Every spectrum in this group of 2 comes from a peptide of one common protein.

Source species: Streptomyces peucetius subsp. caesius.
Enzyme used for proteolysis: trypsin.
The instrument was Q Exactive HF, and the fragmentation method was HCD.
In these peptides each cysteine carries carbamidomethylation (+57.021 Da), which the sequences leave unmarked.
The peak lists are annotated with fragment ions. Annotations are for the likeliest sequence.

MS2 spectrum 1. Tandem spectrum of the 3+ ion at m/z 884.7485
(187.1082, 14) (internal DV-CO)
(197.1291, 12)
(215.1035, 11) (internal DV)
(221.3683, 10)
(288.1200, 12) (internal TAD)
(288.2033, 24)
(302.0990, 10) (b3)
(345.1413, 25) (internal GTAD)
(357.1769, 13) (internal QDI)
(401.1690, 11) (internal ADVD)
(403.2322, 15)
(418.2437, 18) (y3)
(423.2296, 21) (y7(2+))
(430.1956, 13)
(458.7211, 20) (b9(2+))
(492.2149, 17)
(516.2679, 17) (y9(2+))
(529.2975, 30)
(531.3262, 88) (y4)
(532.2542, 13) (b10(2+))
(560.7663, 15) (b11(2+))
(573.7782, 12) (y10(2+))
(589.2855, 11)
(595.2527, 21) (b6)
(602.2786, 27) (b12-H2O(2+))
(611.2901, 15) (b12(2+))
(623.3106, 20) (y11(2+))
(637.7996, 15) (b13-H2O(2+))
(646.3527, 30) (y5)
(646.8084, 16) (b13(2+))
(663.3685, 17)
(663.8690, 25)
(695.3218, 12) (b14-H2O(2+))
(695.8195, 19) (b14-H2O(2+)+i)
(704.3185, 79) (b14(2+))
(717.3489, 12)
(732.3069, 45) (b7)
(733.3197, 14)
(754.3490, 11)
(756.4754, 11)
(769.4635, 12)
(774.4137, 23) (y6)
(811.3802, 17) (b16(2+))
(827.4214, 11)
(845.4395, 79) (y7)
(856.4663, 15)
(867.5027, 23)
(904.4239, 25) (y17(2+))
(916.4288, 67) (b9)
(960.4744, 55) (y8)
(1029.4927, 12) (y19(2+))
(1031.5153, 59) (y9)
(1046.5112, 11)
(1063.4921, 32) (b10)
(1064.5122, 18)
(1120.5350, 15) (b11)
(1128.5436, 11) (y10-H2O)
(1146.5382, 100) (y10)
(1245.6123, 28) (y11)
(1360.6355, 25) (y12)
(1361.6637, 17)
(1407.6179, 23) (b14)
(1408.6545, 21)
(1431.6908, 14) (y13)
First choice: N[Deamidated]GEGVHHIAFGTADVDADAQDIRDK
ID confidence: 0.98
Competing matches: none

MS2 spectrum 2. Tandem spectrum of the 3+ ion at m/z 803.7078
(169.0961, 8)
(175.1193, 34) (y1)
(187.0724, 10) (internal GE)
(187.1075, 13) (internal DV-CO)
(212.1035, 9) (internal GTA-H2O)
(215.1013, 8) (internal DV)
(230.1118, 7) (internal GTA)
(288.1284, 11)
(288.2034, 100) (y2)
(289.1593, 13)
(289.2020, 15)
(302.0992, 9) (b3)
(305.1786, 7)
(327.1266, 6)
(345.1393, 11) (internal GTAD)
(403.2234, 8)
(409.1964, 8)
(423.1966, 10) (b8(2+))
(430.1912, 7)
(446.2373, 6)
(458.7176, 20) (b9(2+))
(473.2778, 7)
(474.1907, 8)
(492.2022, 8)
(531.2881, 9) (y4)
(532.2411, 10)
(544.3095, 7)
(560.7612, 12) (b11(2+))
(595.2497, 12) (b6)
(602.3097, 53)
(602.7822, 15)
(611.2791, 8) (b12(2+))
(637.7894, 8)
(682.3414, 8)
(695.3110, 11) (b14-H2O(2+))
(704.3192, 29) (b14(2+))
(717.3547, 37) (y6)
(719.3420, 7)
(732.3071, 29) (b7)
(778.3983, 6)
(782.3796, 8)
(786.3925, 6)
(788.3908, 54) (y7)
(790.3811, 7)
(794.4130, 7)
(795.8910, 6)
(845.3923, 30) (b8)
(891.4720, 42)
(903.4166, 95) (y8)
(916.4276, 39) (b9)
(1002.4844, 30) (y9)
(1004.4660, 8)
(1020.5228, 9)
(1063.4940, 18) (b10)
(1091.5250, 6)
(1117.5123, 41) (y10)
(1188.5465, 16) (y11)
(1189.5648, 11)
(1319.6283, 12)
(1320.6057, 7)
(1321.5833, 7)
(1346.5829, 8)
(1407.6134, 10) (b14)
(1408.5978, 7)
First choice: N[Deamidated]GEGVHHIAFGTADVDADAQDIR
ID confidence: 0.95
Competing matches: none

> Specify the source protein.
Methylmalonyl-CoA epimerase (mce, A0ABY6IBQ7).

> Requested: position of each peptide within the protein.
NGEGVHHIAFGTADVDADAQDIR (78-100), NGEGVHHIAFGTADVDADAQDIRDK (78-102).

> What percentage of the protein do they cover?
25 of 142 residues covered (18%).